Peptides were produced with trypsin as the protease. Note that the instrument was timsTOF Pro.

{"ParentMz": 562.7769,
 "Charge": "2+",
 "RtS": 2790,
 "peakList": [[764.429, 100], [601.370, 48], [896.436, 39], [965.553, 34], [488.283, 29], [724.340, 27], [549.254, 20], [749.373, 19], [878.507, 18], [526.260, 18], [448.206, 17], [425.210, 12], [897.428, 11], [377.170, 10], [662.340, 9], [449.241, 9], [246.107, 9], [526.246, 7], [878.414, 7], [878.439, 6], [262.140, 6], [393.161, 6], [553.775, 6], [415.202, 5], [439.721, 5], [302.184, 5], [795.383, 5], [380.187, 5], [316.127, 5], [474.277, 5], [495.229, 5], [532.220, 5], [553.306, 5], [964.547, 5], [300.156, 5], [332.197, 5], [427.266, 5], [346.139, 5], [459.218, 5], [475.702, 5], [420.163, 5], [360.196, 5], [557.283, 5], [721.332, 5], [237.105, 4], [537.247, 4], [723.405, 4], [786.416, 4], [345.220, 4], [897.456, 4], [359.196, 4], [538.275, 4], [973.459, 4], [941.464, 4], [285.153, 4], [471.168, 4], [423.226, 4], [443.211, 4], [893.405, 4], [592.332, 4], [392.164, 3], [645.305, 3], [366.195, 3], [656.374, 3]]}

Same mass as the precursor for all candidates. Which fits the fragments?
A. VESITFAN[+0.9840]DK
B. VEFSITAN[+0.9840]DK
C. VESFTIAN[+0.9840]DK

Answer: B
Matches (b and y ions) = 4 for A, 7 for B and 5 for C.

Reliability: 0.99
Assigned peaks: 262.140 y2; 377.170 y3; 439.721 y8-H2O++; 448.206 y4; 449.241 int FSIT; 532.220 y5-NH3; 549.254 y5; 553.775 precursor-H2O++; 645.305 y6-NH3; 662.340 y6; 749.373 y7; 878.414 y8-H2O; 896.436 y8